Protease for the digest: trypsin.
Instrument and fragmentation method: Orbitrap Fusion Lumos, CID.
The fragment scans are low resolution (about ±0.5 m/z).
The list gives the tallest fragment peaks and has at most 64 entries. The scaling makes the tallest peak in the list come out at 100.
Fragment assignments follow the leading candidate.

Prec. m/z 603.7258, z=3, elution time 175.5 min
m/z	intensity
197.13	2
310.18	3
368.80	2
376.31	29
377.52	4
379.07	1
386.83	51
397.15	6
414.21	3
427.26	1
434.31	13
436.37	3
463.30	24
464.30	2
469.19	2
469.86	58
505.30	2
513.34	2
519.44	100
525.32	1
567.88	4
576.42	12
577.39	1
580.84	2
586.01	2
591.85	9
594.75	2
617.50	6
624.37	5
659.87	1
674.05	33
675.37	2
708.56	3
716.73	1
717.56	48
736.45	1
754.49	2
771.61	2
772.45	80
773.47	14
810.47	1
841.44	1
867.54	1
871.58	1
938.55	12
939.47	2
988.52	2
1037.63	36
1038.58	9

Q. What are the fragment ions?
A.
519.44 → b9 2+
772.45 → y5
469.86 → b8 2+
386.83 → y5 2+
717.56 → b13 2+
1037.63 → b9
674.05 → b12 2+
376.31 → y1
463.30 → y2
773.47 → y5 13C
434.31 → b7 2+
938.55 → b8
576.42 → y3
1038.58 → b9 13C
617.50 → b11 2+
624.37 → b4
567.88 → b10 2+
708.56 → b13-H2O 2+
436.37 → y6 2+
939.47 → b8 13C
675.37 → y4
464.30 → y2 13C
577.39 → y3 13C
867.54 → b7

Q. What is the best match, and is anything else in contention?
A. [TMT6plex]-PVVVSVGAVPVLSK[TMT6plex]
Estimated confidence: high